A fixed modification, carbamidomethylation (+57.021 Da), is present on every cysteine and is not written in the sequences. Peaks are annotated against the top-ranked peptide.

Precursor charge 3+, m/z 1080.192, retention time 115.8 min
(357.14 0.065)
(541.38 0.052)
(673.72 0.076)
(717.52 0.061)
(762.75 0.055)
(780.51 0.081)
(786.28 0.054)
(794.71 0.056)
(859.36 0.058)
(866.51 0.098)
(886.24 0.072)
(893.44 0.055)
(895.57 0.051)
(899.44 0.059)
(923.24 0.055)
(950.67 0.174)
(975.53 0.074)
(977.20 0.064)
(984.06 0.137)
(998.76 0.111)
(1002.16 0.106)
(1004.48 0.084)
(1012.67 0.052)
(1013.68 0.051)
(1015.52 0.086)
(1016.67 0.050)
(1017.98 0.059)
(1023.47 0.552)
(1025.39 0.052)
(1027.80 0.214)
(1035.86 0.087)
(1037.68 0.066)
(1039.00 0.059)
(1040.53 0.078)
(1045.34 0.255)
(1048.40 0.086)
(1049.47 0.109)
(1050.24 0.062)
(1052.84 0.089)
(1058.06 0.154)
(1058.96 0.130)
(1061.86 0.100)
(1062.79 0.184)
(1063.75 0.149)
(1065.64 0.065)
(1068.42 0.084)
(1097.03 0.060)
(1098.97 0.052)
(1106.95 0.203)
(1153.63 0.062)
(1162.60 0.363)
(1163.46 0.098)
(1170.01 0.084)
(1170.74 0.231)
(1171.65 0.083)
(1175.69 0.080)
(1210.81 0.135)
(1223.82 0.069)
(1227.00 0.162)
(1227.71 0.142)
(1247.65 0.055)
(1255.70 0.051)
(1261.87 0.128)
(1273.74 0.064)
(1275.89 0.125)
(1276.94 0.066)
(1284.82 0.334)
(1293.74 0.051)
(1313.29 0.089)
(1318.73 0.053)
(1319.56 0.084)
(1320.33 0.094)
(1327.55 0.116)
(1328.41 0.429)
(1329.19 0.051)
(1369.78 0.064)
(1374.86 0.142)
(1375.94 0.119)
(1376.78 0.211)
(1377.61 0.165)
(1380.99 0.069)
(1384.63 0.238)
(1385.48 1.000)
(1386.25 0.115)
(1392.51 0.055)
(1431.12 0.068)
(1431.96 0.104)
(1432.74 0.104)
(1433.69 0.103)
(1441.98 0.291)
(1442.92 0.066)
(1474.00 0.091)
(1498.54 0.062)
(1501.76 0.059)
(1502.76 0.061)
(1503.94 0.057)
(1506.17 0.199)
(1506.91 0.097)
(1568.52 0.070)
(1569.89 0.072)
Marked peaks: y6+ = 717.52; b7+ = 786.28; y14++ = 794.71; b8+ = 899.44; b18-H2O++ = 1023.47; y18++ = 1049.47; y9+ = 1062.79; y9+ 13C = 1063.75; y19++ = 1106.95; b20++ = 1153.63; y20++ = 1170.74; y10+ = 1175.69; y21++ = 1227.00; b22++ = 1261.87; y22++ = 1284.82; y23++ = 1328.41; y24++ = 1385.48; b25++ or y25-H2O++ = 1432.74; y25++ = 1441.98; y13+ = 1474.00; y26++ = 1506.17; y14-H2O+ = 1569.89
Matches:
1. LNEINSDIQNM[Oxidation]YAENQGLLETDKTIIDK 0.45
2. INEINSDIQNM[Oxidation]YAENQGLLETDKTIIDK 0.45

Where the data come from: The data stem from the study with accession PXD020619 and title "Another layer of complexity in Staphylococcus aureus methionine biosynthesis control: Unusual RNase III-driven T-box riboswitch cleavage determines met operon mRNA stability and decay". This sample is of Staphylococcus aureus subsp. aureus str. Newman origin. Sample details: strain: Newman; material: cells; medium: chemically defined medium without methionine; treatment: methionine addition after methionine deprivation; dose: 10 mM methionine; time: 60 min after methionine addition; method: Orbitrap Elite, label-free. The protease used was trypsin. The technique used to fragment the peptides was CID. Fragment m/z values are accurate only to about 0.5.